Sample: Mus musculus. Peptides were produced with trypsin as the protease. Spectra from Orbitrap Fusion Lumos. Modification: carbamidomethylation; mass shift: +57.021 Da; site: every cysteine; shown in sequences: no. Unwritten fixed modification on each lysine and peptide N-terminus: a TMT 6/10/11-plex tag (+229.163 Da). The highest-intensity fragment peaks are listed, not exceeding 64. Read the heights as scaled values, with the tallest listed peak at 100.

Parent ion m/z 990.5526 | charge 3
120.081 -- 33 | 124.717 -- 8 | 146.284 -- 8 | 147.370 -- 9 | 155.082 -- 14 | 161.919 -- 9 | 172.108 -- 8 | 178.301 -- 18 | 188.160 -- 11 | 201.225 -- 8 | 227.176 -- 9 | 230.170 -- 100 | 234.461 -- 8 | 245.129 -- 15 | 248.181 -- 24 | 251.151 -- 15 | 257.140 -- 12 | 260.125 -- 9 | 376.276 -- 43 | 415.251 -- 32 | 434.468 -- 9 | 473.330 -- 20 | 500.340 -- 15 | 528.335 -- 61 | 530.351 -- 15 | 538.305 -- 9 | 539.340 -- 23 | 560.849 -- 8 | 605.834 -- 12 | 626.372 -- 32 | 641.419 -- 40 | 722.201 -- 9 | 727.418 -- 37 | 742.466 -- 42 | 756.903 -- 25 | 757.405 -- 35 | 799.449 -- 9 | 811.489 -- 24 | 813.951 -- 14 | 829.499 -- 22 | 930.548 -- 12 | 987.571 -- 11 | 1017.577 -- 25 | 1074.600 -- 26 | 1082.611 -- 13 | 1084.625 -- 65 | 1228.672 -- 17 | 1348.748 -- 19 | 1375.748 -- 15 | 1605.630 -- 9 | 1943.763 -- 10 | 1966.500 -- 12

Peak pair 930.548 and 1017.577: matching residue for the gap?
Between the peaks lies a gap of 87.029, matching serine (S), for which the residue mass is 87.032.

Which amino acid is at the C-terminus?
That is lysine (K).

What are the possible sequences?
{"GGALLTSTSGPGFHLM[Oxidation]LPFITSYK": "99%"}

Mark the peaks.
y1: 376.276
y2: 539.340
y3: 626.372
y4: 727.418
y6: 987.571
y7: 1084.625
b3: 415.251
b4: 528.335
b5: 641.419
b6: 742.466
b7: 829.499
b8: 930.548
b9: 1017.577
b10: 1074.600
b12: 1228.672
b13: 1375.748
b14++: 756.903
b7-H2O: 811.489
a4: 500.340
internal GP: 155.082
internal LL: 227.176
internal PF: 245.129
internal HL: 251.151
imm. F: 120.081
intact tag: 230.170
b14++ M+1: 757.405

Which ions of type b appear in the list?
b3, b4, b5, b6, b7, b8, b9, b10, b12, b13 and b14.

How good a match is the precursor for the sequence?
+7.5 ppm, based on a calculated m/z of 990.5452.

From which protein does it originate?
Erlin-2 (Erlin2, Q8BFZ9), residues 37 to 60.

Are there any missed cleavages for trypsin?
Count: 0.